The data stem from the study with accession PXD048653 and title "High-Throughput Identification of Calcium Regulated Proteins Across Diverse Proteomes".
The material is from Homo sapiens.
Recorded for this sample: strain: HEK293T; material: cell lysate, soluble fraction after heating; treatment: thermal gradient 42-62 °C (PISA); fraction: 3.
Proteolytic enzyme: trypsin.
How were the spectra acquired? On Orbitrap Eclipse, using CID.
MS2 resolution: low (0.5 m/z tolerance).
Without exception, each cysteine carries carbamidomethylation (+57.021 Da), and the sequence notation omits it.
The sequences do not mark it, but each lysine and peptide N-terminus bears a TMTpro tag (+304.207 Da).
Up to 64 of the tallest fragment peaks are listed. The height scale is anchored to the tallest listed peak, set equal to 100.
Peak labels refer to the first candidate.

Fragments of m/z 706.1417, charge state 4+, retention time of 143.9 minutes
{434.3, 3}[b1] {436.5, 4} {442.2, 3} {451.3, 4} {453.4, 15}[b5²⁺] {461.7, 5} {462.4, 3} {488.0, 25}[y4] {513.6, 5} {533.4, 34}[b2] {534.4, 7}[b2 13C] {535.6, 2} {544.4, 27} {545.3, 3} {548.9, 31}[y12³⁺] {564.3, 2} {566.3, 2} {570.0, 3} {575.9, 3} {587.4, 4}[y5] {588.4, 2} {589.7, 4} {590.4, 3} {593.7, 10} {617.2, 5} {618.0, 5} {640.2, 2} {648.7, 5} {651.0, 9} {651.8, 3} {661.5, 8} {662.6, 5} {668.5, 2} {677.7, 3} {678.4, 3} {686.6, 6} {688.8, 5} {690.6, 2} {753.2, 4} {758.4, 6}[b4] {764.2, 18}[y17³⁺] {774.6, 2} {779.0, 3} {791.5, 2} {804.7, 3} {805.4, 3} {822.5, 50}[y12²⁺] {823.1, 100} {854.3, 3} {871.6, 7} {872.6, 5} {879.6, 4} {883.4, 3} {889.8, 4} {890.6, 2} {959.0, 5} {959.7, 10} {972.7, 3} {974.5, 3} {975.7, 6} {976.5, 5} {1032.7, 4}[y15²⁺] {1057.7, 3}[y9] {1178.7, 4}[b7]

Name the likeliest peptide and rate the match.
EVPQM(ox)CIPGKIEEVVLEAR
Reliability: very strong
Competing matches: none

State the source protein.
Glycogen debranching enzyme (AGL, P35573), residues 762 to 780.

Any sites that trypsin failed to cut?
n = 1; after K10.

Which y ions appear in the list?
y4, y5, y9, y12, y15 and y17.